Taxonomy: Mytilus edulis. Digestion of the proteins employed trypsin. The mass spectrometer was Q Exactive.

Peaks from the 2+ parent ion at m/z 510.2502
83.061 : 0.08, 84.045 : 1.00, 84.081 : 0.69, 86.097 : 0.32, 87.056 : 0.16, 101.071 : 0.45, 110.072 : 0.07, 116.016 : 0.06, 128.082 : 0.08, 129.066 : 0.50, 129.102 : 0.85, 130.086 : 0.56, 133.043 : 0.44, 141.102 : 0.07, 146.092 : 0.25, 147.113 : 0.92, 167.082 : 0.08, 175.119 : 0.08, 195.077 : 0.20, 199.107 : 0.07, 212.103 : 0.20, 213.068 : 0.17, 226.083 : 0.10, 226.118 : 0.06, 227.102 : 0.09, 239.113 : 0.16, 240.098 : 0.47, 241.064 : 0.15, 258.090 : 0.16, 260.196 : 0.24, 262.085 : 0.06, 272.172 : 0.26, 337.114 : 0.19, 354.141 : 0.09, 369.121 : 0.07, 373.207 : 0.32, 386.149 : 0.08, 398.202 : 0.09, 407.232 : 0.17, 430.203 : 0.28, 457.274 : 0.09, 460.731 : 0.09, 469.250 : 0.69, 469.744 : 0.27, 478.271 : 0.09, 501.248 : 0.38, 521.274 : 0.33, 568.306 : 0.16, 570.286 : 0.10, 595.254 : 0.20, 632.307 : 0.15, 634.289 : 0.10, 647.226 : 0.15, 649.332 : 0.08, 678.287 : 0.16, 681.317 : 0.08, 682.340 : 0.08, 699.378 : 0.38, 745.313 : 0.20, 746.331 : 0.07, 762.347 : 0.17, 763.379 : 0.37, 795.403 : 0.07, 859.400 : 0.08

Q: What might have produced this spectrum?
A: QQNQNM(ox)LK
Posterior probability: 0.99

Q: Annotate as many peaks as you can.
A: 84.045: imm(Q-NH3), 84.081: imm(K-NH3), 86.097: imm(L/I), 87.056: imm(N), 101.071: a1, 129.102: y1-H2O, 130.086: y1-NH3, 147.113: y1, 239.113: b2-H2O, 240.098: b2-NH3, 260.196: y2, 354.141: b3-NH3, 407.232: y3, 457.274: y4-CH4SO, 501.248: p-H2O²⁺, 521.274: y4, 595.254: b5-H2O, 632.307: y5-NH3, 649.332: y5, 699.378: y6-CH4SO, 763.379: y6
Likely interfering peptide: C(cam)PQM(ox)NPEK (2+, m/z 510.22): 258.090: b2, 373.207: y3, 386.149: b3, 634.289: y5, 647.226: b5, 762.347: y6, 859.400: y7